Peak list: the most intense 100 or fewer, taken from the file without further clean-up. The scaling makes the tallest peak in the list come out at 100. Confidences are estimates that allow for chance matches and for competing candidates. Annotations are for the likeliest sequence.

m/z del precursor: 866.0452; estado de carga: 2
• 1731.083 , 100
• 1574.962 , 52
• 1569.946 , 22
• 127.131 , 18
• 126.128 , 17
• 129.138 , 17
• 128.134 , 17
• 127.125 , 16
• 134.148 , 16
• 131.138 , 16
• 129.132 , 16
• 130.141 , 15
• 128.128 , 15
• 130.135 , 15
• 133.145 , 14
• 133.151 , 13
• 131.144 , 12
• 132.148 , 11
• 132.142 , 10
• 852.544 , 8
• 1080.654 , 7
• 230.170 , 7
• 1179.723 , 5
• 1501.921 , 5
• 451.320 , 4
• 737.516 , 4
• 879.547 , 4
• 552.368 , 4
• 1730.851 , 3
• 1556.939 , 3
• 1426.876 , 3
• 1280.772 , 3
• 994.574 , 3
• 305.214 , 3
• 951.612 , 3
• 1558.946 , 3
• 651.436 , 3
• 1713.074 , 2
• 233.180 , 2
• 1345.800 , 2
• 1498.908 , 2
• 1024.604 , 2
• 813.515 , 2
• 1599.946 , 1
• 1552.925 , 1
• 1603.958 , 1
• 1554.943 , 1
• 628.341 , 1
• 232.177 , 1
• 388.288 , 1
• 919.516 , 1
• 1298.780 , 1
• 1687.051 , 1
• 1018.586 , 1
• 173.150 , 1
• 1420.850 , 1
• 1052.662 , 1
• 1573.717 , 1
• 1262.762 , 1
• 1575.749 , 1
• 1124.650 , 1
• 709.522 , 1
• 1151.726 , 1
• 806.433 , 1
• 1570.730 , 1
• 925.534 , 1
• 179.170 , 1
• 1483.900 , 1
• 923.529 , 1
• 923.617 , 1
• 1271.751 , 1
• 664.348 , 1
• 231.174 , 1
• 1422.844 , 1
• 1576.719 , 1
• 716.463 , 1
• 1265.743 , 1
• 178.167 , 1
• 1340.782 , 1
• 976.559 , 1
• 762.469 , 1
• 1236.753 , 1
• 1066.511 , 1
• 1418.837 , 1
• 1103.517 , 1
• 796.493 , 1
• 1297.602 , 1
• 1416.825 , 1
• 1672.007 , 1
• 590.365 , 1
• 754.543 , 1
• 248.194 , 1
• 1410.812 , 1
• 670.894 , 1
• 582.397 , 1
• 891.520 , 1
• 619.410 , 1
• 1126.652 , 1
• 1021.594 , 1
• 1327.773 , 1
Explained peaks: y1 451.320, y2 552.368, y3 651.436, y5 879.547, y6 994.574, b1 737.516, b2 852.544, b3 951.612, b4 1080.654, b5 1179.723, b5^2 590.365, b6 1280.772, y4-H2O 762.469, y6-H2O 976.559, b6-H2O 1262.762, a1 709.522, a3 923.617, a4 1052.662, a5 1151.726, prec 1731.083, whole tag 305.214, reporter 126.128, reporter 127.125, reporter 127.131, reporter 128.128, reporter 128.134, reporter 129.132, reporter 129.138, reporter 130.135, reporter 130.141, reporter 131.138, reporter 131.144, reporter 132.142, reporter 132.148, reporter 133.145, reporter 133.151, reporter 134.148
Ranking:
- [+304.2071]-K[+304.2071]DVEVTK[+304.2071] (confident)
Mods: a TMTpro tag on the N-terminus, a TMTpro tag on K1 and a TMTpro tag on K7 | Molecular formula: C59[13C]21H138N12[15N]6O22 | Calculated mass: 1730.0760 Da | Matched intensity: 74% | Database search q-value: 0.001 | Protein: Calcium-binding mitochondrial carrier protein Aralar1 (SLC25A12, A0A9F2QY69)

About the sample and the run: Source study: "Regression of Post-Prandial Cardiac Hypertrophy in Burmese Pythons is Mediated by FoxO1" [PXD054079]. Sample from Python bivittatus. Sample conditions: material: heart ventricle tissue; mixed: pooled feeding timepoints (TMT multiplex). Proteins were proteolysed with trypsin. What were the spectra measured on? Q Exactive HF-X. Fragments with a clear isotope pattern were recalculated as singly charged ions.